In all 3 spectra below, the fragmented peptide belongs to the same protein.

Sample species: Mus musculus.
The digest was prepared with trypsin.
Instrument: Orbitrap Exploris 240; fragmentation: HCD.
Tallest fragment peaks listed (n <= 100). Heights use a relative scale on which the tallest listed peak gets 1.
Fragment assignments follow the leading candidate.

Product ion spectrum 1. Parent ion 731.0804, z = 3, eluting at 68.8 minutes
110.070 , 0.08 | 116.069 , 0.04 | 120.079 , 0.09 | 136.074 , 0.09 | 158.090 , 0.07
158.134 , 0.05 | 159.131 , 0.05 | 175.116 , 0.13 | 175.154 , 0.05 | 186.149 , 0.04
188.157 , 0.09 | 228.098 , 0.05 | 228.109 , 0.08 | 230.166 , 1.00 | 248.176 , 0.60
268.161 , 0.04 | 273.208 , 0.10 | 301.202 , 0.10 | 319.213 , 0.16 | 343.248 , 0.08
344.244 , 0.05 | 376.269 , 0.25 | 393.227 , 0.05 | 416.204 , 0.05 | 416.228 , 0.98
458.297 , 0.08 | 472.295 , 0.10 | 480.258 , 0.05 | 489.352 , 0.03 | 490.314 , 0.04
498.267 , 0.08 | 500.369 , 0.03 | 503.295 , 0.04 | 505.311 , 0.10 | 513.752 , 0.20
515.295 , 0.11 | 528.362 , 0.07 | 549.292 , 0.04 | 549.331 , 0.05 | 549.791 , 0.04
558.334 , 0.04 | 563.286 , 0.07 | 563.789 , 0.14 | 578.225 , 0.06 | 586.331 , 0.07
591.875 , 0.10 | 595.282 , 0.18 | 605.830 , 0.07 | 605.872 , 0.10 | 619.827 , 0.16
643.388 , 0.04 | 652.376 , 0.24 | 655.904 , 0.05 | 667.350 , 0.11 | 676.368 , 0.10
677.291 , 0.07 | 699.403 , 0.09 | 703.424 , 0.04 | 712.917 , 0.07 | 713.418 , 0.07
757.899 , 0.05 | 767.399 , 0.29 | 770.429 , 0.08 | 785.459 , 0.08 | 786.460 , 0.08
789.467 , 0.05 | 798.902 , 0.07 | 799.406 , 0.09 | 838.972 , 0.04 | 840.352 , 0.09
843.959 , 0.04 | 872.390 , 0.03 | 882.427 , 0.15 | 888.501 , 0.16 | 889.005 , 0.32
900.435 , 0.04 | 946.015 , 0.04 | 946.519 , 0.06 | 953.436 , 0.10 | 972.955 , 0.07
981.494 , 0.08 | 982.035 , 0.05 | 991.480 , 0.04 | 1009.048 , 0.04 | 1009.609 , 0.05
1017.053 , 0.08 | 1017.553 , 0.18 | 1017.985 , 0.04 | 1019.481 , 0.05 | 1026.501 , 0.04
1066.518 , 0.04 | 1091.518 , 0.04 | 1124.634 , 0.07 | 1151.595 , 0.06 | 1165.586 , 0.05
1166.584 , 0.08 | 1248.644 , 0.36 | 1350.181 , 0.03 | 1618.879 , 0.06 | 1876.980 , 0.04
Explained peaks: 120.079 (Imm-F), 230.166 (cleaved tag), 268.161 (internal-PGL), 273.208 (a1), 301.202 (b1), 376.269 (y1), 416.228 (b2), 472.295 (b5++), 498.267 (b3-NH3), 505.311 (y2), 515.295 (b3), 528.362 (internal-VAK[+229.1629]), 549.331 (b7++), 558.334 (a4), 586.331 (b4), 605.872 (b8++), 643.388 (internal-N[+0.9840]VAK[+229.1629]), 652.376 (y3), 712.917 (b10++), 713.418 (b10++ iso1), 767.399 (y4), 770.429 (b11++), 838.972 (y11++), 843.959 (b12++), 882.427 (y5), 888.501 (y12++), 889.005 (y12++ iso1), 946.015 (y13++), 946.519 (y13++ iso1), 981.494 (y6), 1151.595 (y8), 1248.644 (y9)
Peptide: [+229.1629]-AN[+0.9840]VAK[+229.1629]PGLVDDFEK[+229.1629], 99%

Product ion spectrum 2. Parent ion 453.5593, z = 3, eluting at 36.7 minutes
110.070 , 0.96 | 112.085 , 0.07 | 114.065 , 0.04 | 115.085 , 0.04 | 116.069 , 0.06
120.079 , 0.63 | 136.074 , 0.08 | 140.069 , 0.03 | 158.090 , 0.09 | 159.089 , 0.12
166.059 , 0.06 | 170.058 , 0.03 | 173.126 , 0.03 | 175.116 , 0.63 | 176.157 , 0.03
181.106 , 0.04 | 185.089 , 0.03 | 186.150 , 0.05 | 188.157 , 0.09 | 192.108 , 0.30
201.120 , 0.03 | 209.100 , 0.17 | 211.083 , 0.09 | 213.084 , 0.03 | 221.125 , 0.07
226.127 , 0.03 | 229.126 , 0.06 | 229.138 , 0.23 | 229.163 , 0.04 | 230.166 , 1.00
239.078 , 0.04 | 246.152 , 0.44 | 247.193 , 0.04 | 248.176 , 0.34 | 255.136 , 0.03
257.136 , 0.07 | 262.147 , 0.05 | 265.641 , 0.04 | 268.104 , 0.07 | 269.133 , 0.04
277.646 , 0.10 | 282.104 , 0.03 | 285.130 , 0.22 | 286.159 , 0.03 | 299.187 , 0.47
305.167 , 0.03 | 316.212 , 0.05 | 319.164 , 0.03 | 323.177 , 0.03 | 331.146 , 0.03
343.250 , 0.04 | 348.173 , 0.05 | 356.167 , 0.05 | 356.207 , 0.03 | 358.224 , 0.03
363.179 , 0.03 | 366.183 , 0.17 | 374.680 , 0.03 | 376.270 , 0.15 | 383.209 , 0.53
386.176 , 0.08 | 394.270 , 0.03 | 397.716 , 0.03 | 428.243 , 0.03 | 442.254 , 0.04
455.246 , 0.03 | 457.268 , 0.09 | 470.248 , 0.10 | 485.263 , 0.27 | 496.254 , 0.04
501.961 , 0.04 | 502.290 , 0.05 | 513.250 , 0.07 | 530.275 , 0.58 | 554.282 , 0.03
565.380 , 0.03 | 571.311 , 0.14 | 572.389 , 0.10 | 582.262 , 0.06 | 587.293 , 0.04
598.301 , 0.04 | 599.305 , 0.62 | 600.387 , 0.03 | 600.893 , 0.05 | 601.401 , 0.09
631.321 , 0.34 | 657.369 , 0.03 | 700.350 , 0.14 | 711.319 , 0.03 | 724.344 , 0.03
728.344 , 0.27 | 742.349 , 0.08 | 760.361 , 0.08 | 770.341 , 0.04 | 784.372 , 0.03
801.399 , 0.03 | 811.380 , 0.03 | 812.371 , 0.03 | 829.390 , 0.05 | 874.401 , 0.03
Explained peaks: 110.070 (Imm-H), 112.085 (Imm-R-NH3), 120.079 (Imm-F), 158.090 (y1-NH3), 159.089 (Imm-W), 175.116 (y1), 181.106 (internal-HA-CO), 192.108 (y3++), 209.100 (internal-HA), 229.126 (y2-NH3), 230.166 (cleaved tag), 246.152 (y2), 257.136 (internal-FH-CO), 265.641 (y4++), 285.130 (internal-FH), 299.187 (b1), 356.167 (internal-FHA), 366.183 (y3-NH3), 383.209 (y3), 386.176 (internal-TFH), 457.268 (a2), 485.263 (b2), 513.250 (y4-NH3), 530.275 (y4), 571.311 (a3), 599.305 (b3), 631.321 (y5), 700.350 (a4), 711.319 (b4-NH3), 728.344 (b4), 742.349 (y6-H2O), 760.361 (y6), 801.399 (a5), 811.380 (b5-H2O), 812.371 (b5-NH3), 829.390 (b5), 874.401 (y7)
Peptide: [+229.1629]-S[-18.0106]WNETFHAR, 90%

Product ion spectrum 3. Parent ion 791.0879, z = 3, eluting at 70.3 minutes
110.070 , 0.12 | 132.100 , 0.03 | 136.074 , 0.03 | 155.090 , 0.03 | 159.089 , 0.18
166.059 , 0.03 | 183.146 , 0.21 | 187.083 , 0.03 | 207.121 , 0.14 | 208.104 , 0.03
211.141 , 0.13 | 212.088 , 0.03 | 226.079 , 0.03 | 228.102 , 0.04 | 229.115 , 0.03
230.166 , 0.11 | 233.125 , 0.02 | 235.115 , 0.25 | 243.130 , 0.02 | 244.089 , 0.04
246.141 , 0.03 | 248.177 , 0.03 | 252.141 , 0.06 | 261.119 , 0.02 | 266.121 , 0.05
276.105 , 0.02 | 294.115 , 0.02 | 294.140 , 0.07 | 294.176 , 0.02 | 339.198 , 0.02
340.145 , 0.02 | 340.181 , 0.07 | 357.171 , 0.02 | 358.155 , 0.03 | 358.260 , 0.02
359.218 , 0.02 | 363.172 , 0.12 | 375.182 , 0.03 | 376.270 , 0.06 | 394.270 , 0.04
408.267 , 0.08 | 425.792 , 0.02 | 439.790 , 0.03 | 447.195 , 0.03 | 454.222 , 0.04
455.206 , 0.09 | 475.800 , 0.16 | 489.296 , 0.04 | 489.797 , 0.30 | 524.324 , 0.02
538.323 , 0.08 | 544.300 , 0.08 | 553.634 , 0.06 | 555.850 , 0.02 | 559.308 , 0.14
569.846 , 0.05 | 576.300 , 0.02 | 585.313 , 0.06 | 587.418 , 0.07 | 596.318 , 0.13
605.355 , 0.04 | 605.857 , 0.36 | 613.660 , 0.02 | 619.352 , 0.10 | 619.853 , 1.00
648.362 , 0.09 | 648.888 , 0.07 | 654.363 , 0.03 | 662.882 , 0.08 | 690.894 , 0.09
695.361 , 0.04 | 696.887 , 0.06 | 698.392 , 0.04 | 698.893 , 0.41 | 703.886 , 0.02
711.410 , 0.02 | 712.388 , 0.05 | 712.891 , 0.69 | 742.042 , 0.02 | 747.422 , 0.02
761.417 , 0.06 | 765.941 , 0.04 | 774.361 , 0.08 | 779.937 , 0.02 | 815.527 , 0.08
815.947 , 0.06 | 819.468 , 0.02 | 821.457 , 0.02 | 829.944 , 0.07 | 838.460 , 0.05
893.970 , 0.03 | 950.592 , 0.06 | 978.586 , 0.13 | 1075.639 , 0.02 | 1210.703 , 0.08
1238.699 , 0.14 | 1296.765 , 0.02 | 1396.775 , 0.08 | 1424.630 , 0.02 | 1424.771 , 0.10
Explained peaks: 110.070 (Imm-H), 132.100 (y1), 136.074 (Imm-Y), 159.089 (Imm-W), 183.146 (internal-PI-CO), 207.121 (internal-PH-CO), 211.141 (internal-PI), 226.079 (internal-EN-H2O), 229.115 (y2-NH3), 230.166 (cleaved tag), 233.125 (internal-YP-CO), 235.115 (internal-PH), 243.130 (internal-IE), 244.089 (internal-EN), 246.141 (y2), 261.119 (internal-YP), 266.121 (internal-HQ), 339.198 (internal-QPI), 340.181 (internal-PIE), 357.171 (y3-H2O), 358.155 (y3-NH3), 363.172 (internal-PHQ), 375.182 (y3), 408.267 (b2++), 447.195 (internal-PYW), 454.222 (internal-PIEN), 489.797 (b3++), 538.323 (b4++), 585.313 (y5), 587.418 (b1), 619.853 (b5++), 695.361 (y6-H2O), 703.886 (b6-H2O++), 712.891 (b6++), 761.417 (b7++), 815.527 (b2), 829.944 (b8++), 893.970 (b9++), 950.592 (a3), 978.586 (b3), 1075.639 (b4), 1210.703 (a5), 1238.699 (b5), 1396.775 (a6), 1424.771 (b6)
Peptide: [+229.1629]-K[+229.1629]K[+100.0160]YPYWPHQPIENL, 90%

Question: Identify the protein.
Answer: ATP synthase peripheral stalk subunit d, mitochondrial (Atp5pd, Q9DCX2).

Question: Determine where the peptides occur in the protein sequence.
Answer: SWNETFHAR (33-41), ANVAKPGLVDDFEK (59-72), KKYPYWPHQPIENL (148-161).

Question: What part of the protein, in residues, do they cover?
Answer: 37 of its 161 residues (23%).